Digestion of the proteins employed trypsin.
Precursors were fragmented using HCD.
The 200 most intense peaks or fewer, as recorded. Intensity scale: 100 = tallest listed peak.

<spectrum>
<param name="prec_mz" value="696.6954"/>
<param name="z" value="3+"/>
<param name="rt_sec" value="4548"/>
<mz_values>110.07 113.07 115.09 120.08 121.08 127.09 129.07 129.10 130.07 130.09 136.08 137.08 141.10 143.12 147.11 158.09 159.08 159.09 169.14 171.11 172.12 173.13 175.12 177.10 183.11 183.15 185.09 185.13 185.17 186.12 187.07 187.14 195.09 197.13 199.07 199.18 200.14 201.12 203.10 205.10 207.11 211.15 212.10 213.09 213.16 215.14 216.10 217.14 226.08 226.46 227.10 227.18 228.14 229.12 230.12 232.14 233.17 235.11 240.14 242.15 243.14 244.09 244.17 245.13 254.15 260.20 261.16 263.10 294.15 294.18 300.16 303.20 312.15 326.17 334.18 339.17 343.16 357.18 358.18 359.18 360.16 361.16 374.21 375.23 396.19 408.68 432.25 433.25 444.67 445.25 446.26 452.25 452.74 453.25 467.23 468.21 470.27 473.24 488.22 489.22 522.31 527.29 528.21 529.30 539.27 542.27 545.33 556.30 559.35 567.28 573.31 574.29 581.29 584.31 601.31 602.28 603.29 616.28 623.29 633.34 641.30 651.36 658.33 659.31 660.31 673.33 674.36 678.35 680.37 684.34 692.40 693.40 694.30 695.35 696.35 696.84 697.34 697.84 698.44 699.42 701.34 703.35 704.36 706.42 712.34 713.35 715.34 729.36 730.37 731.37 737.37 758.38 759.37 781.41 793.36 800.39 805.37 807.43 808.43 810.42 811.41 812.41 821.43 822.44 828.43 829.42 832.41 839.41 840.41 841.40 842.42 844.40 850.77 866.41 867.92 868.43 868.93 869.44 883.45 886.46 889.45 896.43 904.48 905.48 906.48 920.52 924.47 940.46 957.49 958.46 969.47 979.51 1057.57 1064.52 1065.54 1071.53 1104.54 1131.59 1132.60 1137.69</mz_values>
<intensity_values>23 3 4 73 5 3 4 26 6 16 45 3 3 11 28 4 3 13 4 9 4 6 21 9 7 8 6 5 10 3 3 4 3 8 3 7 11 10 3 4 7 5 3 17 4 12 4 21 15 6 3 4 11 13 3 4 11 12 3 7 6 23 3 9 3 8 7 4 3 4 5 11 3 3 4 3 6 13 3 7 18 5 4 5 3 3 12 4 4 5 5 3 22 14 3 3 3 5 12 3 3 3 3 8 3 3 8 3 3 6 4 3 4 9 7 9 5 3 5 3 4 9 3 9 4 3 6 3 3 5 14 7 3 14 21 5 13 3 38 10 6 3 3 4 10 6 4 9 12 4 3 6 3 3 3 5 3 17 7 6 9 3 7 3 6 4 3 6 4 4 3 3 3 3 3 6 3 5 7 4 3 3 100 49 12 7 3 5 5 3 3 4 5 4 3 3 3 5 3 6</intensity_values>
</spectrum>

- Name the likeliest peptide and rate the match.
  MLNEIGAVENIPDFIEGVK (prob. 0.99)

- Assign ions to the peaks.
  904.48 = y(8), 120.08 = immonium F, 905.48 = y(8) M+1, 147.11 = y(1), 129.10 = y(1)-H2O, 452.74 = y(8)^2+, 217.14 = a(2), 360.16 = internal PDF, 807.43 = y(7), 130.09 = y(1)-NH3, 453.25 = y(8)^2+ M+1, 692.40 = y(6), 357.18 = internal LNE, 906.48 = y(8) M+2, 432.25 = y(4), 488.22 = b(4), 303.20 = y(3), 228.14 = internal GAV, 712.34 = b(7)-NH3, 659.31 = internal PDFIEG, 245.13 = b(2), 811.41 = b(8)-NH3, 729.36 = b(7), 545.33 = y(5), 601.31 = b(5), 359.18 = b(3), 242.15 = internal IGA, 693.40 = y(6) M+1, 343.16 = internal VEN, 810.42 = b(8)-H2O, 713.35 = b(7)-NH3 M+1, 828.43 = b(8), 300.16 = internal EIG, 121.08 = immonium F M+1, 940.46 = b(9)-NH3, 1131.59 = y(10), 957.49 = b(9), 361.16 = internal PDF M+1, 473.24 = internal IPDF, 641.30 = b(6)-NH3, 660.31 = internal PDFIEG M+1, 573.31 = a(5), 433.25 = y(4) M+1, 886.46 = y(8)-H2O, 489.22 = b(4) M+1, 339.17 = internal LNE-H2O, 658.33 = b(6), 1071.53 = b(10), 326.17 = internal IPD, 680.37 = y(12)^2+, 358.18 = internal LNE M+1, 1132.60 = y(10) M+1